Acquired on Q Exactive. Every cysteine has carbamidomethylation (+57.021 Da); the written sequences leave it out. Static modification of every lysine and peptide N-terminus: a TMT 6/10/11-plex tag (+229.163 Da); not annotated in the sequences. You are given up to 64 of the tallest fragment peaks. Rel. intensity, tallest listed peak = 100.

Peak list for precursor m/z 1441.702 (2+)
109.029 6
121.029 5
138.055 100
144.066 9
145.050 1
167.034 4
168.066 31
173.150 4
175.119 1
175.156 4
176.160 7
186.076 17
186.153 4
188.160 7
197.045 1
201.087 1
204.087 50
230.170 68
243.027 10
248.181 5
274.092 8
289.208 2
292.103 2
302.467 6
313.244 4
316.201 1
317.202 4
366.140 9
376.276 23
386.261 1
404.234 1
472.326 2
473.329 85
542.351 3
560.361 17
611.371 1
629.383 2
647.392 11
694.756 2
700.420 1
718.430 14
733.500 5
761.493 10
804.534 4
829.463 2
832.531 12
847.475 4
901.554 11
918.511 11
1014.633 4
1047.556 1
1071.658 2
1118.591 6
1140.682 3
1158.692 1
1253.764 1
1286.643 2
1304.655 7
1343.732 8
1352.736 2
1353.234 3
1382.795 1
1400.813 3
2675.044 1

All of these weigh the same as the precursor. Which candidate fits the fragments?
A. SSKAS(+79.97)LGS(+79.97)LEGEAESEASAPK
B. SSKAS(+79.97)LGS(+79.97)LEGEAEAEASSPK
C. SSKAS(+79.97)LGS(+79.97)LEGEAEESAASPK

Result: B, SSKAS(+79.97)LGS(+79.97)LEGEAEAEASSPK.

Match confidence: very strong, 99%
Matched peaks: 473.329 y2, 230.170 cleaved tag, 376.276 y1, 560.361 y3, 718.430 y5, 832.531 b4, 901.554 b5-H3PO4, 918.511 y7, 647.392 y4, 761.493 b3, 1304.655 y11, 1118.591 y9, 733.500 a3, 847.475 y6, 1014.633 b6-H3PO4, 317.202 b1, 804.534 a4, 542.351 y3-H2O, 289.208 a1, 829.463 y6-H2O, 629.383 y4-H2O, 1071.658 b7-H3PO4, 1286.643 y11-H2O, 404.234 b2, 700.420 y5-H2O, 1047.556 y8